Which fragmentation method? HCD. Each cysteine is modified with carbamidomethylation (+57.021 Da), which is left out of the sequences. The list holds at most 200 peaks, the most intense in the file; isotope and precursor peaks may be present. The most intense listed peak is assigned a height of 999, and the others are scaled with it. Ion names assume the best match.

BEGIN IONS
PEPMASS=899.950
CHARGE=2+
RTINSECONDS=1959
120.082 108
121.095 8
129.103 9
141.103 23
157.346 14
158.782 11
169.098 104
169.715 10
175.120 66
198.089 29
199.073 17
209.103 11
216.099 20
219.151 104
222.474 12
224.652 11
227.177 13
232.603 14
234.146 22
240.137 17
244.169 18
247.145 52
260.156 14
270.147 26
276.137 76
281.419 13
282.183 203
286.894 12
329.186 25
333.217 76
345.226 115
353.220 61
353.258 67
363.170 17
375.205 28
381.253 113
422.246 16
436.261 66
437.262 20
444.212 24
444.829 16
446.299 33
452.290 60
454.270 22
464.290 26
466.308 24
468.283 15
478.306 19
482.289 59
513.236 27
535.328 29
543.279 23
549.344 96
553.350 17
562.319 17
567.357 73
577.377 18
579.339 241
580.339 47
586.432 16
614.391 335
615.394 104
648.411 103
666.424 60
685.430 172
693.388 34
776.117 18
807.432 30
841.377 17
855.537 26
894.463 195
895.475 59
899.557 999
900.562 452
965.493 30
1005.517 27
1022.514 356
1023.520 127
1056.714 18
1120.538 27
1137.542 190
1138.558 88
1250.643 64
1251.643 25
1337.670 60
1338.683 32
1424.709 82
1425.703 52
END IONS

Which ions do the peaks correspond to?
y1 = 175.120 | y3 = 345.226 | y4 = 482.289 | y5 = 579.339 | y6 = 693.388 | y7 = 807.432 | y8 = 894.463 | y9 = 965.493 | y10 = 1022.514 | y11 = 1137.542 | y12 = 1250.643 | y13 = 1337.670 | y14 = 1424.709 | b2 = 247.145 | b3 = 375.205 | y5-NH3 = 562.319 | y11-NH3 = 1120.538 | a2 = 219.151 | internal QS-H2O = 198.089 | internal QS = 216.099 | internal FQ = 276.137 | internal FQS = 363.170 | immonium F = 120.082 | y5 13C = 580.339 | y10 13C = 1023.520 | y12 13C = 1251.643 | y13 13C = 1338.683 | y14 13C = 1425.703

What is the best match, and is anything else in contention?
VFQSSLDGASNNPHGLR, confident